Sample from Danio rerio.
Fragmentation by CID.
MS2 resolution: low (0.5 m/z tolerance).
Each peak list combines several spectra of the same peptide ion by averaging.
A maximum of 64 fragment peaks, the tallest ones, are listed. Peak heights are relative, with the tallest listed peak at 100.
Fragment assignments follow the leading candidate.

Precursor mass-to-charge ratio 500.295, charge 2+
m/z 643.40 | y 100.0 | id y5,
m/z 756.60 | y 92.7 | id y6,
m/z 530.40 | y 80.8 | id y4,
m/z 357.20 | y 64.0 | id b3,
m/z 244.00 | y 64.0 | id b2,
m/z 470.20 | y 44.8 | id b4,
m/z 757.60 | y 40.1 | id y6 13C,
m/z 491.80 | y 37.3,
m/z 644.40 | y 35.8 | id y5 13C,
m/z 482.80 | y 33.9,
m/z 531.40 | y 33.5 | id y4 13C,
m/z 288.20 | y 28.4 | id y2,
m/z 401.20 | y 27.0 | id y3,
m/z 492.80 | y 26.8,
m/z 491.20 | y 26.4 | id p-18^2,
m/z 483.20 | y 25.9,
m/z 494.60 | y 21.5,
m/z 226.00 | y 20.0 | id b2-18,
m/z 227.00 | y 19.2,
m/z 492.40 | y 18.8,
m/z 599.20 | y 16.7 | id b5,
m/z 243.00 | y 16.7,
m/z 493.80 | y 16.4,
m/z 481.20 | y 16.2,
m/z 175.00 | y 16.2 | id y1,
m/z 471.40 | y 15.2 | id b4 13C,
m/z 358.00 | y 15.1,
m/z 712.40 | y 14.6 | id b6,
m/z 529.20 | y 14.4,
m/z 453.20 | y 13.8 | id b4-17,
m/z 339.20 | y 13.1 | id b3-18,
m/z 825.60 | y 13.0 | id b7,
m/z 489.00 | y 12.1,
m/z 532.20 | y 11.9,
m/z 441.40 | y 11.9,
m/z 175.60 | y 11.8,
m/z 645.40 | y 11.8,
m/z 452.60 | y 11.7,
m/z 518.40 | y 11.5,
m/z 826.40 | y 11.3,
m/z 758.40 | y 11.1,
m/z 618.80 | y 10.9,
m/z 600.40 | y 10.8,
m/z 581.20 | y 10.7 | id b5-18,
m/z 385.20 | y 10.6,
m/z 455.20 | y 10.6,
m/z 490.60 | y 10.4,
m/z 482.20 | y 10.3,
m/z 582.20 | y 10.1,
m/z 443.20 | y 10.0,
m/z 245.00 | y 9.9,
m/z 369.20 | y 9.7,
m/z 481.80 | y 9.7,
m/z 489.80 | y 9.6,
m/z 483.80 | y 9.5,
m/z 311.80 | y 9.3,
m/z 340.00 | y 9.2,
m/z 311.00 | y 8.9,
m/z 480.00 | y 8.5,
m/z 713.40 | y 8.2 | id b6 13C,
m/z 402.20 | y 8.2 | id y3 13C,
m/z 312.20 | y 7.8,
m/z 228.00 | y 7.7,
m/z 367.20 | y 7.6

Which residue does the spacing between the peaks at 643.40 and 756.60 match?
A difference of 113.20 is observed; it matches leucine or isoleucine (L/I), residue mass 113.08.

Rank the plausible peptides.
1) DQLLELLR: firm, 99%

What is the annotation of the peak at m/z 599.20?
The ion at m/z 599.20 is b5, corresponding to the first 5 residues (DQLLE), charge 1+.

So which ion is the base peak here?
The signal at m/z 643.40 corresponds to y5, namely the last 5 residues (LELLR), charge 1+.